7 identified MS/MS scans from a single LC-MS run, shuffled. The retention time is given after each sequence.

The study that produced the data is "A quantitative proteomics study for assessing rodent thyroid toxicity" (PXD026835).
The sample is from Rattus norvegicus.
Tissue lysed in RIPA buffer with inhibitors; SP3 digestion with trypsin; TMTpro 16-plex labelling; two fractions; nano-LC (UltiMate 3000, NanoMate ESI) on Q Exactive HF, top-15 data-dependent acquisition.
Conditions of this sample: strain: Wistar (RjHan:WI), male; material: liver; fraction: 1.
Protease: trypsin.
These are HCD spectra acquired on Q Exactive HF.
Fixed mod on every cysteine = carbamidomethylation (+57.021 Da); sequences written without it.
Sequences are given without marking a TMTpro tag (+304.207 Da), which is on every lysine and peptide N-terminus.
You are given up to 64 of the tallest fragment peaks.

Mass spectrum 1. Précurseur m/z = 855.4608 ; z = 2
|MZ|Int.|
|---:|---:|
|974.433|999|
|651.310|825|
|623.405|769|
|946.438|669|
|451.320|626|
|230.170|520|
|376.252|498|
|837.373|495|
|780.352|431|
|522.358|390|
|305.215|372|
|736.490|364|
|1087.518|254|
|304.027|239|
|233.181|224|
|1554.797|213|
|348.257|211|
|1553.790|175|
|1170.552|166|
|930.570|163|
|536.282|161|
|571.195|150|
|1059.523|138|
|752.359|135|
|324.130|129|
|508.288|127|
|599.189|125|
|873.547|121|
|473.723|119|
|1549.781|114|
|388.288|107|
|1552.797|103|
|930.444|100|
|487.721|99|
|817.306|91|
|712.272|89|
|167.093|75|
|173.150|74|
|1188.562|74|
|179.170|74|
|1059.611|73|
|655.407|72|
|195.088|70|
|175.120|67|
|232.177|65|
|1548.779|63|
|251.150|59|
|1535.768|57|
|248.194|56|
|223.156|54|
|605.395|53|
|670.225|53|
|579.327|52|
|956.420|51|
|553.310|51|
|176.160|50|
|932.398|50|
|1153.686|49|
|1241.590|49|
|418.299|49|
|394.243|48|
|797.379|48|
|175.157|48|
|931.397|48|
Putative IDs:
1) ACDEGHITAK [0.99]
Fragment assignments: [(451.320, "y1"), (522.358, "y2"), (623.405, "y3"), (736.490, "y4"), (873.547, "y5"), (930.570, "y6"), (1059.611, "y7"), (376.252, "b1"), (536.282, "b2"), (651.310, "b3"), (780.352, "b4"), (837.373, "b5"), (974.433, "b6"), (487.721, "b6 2+"), (1087.518, "b7"), (1188.562, "b8"), (605.395, "y3-H2O"), (956.420, "b6-H2O"), (1170.552, "b8-H2O"), (1241.590, "b9-H2O"), (348.257, "a1"), (508.288, "a2"), (752.359, "a4"), (946.438, "a6"), (1059.523, "a7"), (167.093, "internal GH-CO"), (195.088, "internal GH"), (223.156, "internal HI-CO"), (251.150, "internal HI"), (324.130, "internal EGH"), (305.215, "cleaved tag")]
Eluted at 36.9 min

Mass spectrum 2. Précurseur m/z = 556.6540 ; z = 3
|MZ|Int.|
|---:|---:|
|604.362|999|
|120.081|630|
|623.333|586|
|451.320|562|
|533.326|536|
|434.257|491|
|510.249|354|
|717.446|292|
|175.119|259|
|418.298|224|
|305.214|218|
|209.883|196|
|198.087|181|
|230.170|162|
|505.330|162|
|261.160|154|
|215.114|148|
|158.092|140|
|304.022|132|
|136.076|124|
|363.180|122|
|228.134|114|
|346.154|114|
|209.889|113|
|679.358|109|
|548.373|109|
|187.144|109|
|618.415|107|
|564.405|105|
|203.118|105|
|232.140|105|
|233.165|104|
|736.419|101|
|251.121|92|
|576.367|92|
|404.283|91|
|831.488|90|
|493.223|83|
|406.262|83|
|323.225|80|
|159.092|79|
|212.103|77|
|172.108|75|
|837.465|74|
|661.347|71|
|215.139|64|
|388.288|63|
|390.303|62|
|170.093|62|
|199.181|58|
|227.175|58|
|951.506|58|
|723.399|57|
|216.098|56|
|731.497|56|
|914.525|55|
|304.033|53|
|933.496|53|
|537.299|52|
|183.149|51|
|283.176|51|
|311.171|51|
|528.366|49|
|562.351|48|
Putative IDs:
1) EVALNTIIFMGR [0.99]
Fragment assignments: [(175.119, "y1"), (232.140, "y2"), (363.180, "y3"), (510.249, "y4"), (623.333, "y5"), (736.419, "y6"), (837.465, "y7"), (951.506, "y8"), (434.257, "b1"), (533.326, "b2"), (604.362, "b3"), (717.446, "b4"), (831.488, "b5"), (158.092, "y1-NH3"), (215.114, "y2-NH3"), (346.154, "y3-NH3"), (493.223, "y4-NH3"), (933.496, "y8-H2O"), (914.525, "b6-H2O"), (406.262, "a1"), (505.330, "a2"), (576.367, "a3"), (187.144, "internal TI-CO"), (198.087, "internal NT-H2O"), (199.181, "internal II-CO"), (215.139, "internal TI"), (216.098, "internal NT"), (227.175, "internal II"), (228.134, "internal LN"), (233.165, "internal IF-CO"), (261.160, "internal IF"), (120.081, "imm F"), (305.214, "cleaved tag")]
Eluted at 102.4 min

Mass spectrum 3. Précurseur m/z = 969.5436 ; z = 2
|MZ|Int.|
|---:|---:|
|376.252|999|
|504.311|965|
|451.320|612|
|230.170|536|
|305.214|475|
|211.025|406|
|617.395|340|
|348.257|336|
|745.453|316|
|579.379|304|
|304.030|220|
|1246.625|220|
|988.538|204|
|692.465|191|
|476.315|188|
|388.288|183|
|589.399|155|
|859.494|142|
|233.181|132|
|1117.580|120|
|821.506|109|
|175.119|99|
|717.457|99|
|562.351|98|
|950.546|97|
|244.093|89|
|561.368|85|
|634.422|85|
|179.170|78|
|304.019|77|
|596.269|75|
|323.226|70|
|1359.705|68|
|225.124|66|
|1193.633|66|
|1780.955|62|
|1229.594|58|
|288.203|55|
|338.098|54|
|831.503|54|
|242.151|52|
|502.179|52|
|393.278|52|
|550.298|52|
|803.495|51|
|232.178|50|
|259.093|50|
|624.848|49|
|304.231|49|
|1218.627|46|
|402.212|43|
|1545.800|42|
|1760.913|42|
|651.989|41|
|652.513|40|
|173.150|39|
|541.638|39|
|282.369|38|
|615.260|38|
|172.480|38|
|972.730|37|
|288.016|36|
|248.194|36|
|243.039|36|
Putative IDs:
1) AQLQNEEELQK [0.99]
Fragment assignments: [(451.320, "y1"), (579.379, "y2"), (692.465, "y3"), (821.506, "y4"), (950.546, "y5"), (1193.633, "y7"), (376.252, "b1"), (504.311, "b2"), (617.395, "b3"), (745.453, "b4"), (859.494, "b5"), (988.538, "b6"), (1117.580, "b7"), (1246.625, "b8"), (1359.705, "b9"), (561.368, "y2-H2O"), (562.351, "y2-NH3"), (803.495, "y4-H2O"), (1545.800, "y10-NH3"), (1229.594, "b8-NH3"), (348.257, "a1"), (476.315, "a2"), (589.399, "a3"), (717.457, "a4"), (831.503, "a5"), (1218.627, "a8"), (242.151, "internal QL"), (244.093, "internal NE"), (259.093, "internal EE"), (502.179, "internal NEEE"), (305.214, "cleaved tag")]
Eluted at 57.5 min

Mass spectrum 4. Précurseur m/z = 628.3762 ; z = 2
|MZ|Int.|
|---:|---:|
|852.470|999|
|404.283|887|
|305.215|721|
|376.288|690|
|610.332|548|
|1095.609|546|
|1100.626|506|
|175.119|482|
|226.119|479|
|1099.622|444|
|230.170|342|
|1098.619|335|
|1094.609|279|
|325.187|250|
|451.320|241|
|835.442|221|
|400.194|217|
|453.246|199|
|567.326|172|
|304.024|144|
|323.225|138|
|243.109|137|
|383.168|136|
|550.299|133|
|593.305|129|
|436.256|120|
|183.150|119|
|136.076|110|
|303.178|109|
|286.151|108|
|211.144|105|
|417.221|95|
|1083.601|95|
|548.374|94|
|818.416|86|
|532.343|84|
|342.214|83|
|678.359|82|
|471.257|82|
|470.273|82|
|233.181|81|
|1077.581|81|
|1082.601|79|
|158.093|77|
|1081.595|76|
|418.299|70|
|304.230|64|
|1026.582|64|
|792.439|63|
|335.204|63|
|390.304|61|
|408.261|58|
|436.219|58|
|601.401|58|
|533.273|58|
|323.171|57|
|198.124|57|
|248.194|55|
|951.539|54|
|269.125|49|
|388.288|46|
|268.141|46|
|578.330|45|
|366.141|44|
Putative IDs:
1) VPQPLNQR [0.95]
Fragment assignments: [(175.119, "y1"), (303.178, "y2"), (417.221, "y3"), (852.470, "y7"), (404.283, "b1"), (158.093, "y1-NH3"), (286.151, "y2-NH3"), (400.194, "y3-NH3"), (610.332, "y5-NH3"), (835.442, "y7-NH3"), (376.288, "a1"), (601.401, "a3"), (323.171, "internal PQP"), (325.187, "internal PLN"), (436.256, "internal PQPL"), (453.246, "internal QPLN"), (550.299, "internal PQPLN"), (678.359, "internal PQPLNQ"), (305.215, "cleaved tag")]
Eluted at 46.9 min

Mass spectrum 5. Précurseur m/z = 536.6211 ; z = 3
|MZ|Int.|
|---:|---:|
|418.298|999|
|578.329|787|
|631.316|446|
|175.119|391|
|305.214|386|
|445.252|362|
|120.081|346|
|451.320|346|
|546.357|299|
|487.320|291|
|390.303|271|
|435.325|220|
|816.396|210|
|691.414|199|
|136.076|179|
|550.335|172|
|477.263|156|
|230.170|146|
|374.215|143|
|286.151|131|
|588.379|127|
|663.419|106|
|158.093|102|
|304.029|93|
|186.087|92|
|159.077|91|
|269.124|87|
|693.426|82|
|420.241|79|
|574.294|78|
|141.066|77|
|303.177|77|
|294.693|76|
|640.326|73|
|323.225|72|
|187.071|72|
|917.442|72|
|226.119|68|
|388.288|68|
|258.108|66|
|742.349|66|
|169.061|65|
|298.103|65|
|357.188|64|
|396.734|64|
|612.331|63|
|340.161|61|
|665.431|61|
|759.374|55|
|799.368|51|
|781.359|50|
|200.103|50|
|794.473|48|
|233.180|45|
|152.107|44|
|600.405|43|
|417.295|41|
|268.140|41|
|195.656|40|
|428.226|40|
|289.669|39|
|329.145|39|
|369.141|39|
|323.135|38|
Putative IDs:
1) LCLTGQGEAAQR [0.99]
Fragment assignments: [(175.119, "y1"), (303.177, "y2"), (374.215, "y3"), (445.252, "y4"), (574.294, "y5"), (631.316, "y6"), (759.374, "y7"), (816.396, "y8"), (917.442, "y9"), (418.298, "b1"), (578.329, "b2"), (691.414, "b3"), (158.093, "y1-NH3"), (286.151, "y2-NH3"), (357.188, "y3-NH3"), (428.226, "y4-NH3"), (742.349, "y7-NH3"), (799.368, "y8-NH3"), (390.303, "a1"), (550.335, "a2"), (663.419, "a3"), (141.066, "internal TG-H2O"), (159.077, "internal TG"), (169.061, "internal GE-H2O"), (186.087, "internal GQ"), (187.071, "internal GE"), (200.103, "internal AQ"), (258.108, "internal GEA"), (329.145, "internal GEAA"), (305.214, "cleaved tag")]
Eluted at 52.4 min

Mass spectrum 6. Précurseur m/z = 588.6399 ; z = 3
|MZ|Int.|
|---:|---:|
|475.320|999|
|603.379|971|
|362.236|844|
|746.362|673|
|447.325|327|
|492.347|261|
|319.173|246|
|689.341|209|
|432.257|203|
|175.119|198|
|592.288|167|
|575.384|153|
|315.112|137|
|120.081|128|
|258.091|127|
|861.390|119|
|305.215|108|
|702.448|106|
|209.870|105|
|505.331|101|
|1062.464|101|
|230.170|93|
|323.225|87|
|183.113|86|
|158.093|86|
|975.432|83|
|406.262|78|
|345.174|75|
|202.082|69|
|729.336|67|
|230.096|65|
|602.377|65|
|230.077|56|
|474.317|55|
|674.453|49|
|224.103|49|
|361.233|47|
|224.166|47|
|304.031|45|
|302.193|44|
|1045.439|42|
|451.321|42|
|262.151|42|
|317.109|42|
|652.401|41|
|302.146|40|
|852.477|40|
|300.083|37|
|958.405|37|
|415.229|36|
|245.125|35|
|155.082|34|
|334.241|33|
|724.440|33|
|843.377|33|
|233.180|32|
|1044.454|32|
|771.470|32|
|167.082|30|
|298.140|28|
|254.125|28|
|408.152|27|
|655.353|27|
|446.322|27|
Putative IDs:
1) GIQVSNDGPCLGSR [0.99]
Fragment assignments: [(175.119, "y1"), (262.151, "y2"), (319.173, "y3"), (432.257, "y4"), (592.288, "y5"), (689.341, "y6"), (345.174, "y6 2+"), (746.362, "y7"), (861.390, "y8"), (975.432, "y9"), (1062.464, "y10"), (362.236, "b1"), (475.320, "b2"), (603.379, "b3"), (702.448, "b4"), (158.093, "y1-NH3"), (245.125, "y2-NH3"), (302.146, "y3-NH3"), (415.229, "y4-NH3"), (729.336, "y7-NH3"), (843.377, "y8-H2O"), (958.405, "y9-NH3"), (1044.454, "y10-H2O"), (1045.439, "y10-NH3"), (771.470, "b5-H2O"), (334.241, "a1"), (447.325, "a2"), (575.384, "a3"), (674.453, "a4"), (155.082, "internal GP"), (202.082, "internal SN"), (230.077, "internal ND"), (230.096, "internal PC-CO"), (258.091, "internal PC"), (315.112, "internal GPC"), (317.109, "internal SND"), (305.215, "cleaved tag")]
Eluted at 57.9 min

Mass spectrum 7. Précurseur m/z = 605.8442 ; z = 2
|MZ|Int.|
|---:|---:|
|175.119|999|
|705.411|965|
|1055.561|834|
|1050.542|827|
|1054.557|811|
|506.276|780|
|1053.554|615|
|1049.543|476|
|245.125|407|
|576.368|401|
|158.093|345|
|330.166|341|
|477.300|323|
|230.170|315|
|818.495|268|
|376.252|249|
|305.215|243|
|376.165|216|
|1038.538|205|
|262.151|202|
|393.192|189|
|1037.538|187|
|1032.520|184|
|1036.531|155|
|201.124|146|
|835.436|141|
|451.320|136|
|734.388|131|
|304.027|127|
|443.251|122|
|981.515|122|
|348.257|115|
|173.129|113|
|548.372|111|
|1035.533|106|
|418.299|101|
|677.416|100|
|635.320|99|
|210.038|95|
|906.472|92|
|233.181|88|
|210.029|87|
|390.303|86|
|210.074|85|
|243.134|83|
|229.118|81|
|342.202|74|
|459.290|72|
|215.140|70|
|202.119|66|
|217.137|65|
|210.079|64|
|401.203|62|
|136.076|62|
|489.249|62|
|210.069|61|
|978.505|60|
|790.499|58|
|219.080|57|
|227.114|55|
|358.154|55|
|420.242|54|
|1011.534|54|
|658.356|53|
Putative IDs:
1) ATVEIMSR [0.99]
Fragment assignments: [(175.119, "y1"), (262.151, "y2"), (393.192, "y3"), (506.276, "y4"), (635.320, "y5"), (734.388, "y6"), (835.436, "y7"), (376.252, "b1"), (477.300, "b2"), (576.368, "b3"), (705.411, "b4"), (818.495, "b5"), (158.093, "y1-NH3"), (245.125, "y2-NH3"), (376.165, "y3-NH3"), (489.249, "y4-NH3"), (459.290, "b2-H2O"), (348.257, "a1"), (548.372, "a3"), (677.416, "a4"), (790.499, "a5"), (173.129, "internal TV-CO"), (201.124, "internal TV"), (215.140, "internal EI-CO"), (219.080, "internal MS"), (229.118, "internal VE"), (243.134, "internal EI"), (330.166, "internal TVE"), (342.202, "internal VEI"), (443.251, "internal TVEI"), (305.215, "cleaved tag")]
Eluted at 52.0 min